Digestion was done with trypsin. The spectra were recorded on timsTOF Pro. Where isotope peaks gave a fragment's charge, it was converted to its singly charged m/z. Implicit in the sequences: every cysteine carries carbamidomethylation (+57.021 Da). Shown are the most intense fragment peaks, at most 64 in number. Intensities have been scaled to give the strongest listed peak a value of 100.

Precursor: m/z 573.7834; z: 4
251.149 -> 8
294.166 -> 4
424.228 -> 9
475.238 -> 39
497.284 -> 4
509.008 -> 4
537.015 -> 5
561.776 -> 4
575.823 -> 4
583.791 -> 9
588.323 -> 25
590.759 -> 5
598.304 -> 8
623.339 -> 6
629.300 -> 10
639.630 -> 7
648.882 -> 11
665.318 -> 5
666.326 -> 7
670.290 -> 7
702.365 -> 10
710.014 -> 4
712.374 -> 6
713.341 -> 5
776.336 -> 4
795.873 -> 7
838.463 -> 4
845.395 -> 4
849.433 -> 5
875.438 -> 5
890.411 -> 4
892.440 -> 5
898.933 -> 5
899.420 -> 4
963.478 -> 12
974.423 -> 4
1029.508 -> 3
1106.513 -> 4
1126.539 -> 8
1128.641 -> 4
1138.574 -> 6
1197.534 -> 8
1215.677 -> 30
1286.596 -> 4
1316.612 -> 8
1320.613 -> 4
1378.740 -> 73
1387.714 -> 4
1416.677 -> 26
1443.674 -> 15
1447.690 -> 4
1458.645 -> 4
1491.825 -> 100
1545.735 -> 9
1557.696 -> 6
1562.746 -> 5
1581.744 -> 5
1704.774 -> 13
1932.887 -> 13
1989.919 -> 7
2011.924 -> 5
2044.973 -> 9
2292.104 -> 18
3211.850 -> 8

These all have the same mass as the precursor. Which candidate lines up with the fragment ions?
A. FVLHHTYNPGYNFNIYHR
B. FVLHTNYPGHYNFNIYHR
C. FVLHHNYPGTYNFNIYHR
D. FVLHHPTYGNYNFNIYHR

Choice B (FVLHTNYPGHYNFNIYHR).

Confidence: 99%
Assignments: 294.166 (y2-H2O), 475.238 (y3), 497.284 (b4), 537.015 (y17^4), 583.791 (b10^2), 588.323 (y4), 665.318 (b11^2), 702.365 (y5), 712.374 (b6), 713.341 (b12-H2O^2), 795.873 (b13^2), 849.433 (y6), 875.438 (b7), 963.478 (y7), 1029.508 (b9), 1126.539 (y8), 1320.613 (y10), 1443.674 (b12), 1704.774 (b14), 1932.887 (y15), 2292.104 (parent)